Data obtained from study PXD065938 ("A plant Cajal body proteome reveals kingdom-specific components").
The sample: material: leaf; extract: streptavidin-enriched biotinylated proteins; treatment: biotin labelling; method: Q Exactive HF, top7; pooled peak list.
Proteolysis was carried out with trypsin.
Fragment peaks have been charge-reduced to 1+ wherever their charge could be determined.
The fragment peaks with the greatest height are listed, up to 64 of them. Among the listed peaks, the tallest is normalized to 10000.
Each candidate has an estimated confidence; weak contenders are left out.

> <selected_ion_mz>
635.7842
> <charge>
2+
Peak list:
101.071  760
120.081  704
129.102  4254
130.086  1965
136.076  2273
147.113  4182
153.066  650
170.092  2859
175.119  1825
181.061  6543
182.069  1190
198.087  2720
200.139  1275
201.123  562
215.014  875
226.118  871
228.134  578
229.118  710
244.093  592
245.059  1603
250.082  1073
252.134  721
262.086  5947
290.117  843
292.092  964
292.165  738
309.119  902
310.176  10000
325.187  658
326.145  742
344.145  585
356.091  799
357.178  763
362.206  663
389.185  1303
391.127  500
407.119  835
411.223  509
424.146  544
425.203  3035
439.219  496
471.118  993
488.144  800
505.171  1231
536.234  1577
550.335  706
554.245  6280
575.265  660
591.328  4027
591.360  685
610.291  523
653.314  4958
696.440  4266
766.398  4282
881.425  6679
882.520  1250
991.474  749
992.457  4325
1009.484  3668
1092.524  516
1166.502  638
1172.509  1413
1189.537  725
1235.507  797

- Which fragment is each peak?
  y1 +K at 147.11; y2 +Y at 310.18; y3 +D at 425.20; y4 +E at 554.25; y5 +V at 653.31; y6 +L at 766.40; y7 +D at 881.43; y8 +Q at 1009.48; b2 +NM(ox) at 262.09; b4 +QD at 505.17; y1-H2O at 129.10; y1-NH3 at 130.09; y2-H2O at 292.17; y4-H2O at 536.23; y8-H2O at 991.47; y8-NH3 at 992.46; y9-CH4SO at 1092.52; b2-CH4SO at 198.09; b2-NH3 at 245.06; b3-CH4SO at 326.15; b4-NH3 at 488.14; internal DL-CO at 201.12; internal DL at 229.12; internal QD at 244.09; internal VED at 344.15; internal QDL at 357.18; internal M(ox)QD at 391.13; Imm-Q at 101.07; Imm-Y at 136.08

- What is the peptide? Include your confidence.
  1. NM(ox)QDLVEDYK [99%]

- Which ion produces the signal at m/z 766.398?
  The ion y6 accounts for m/z 766.398: the last 6 residues (LVEDYK), charge 1+.

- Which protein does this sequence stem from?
  Keratin, type II cytoskeletal 2 epidermal (KRT2, P35908, Homo sapiens), residues 256 to 265.

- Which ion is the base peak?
  Ion y2 is the peak at m/z 310.176: the last 2 residues (YK), charge 1+.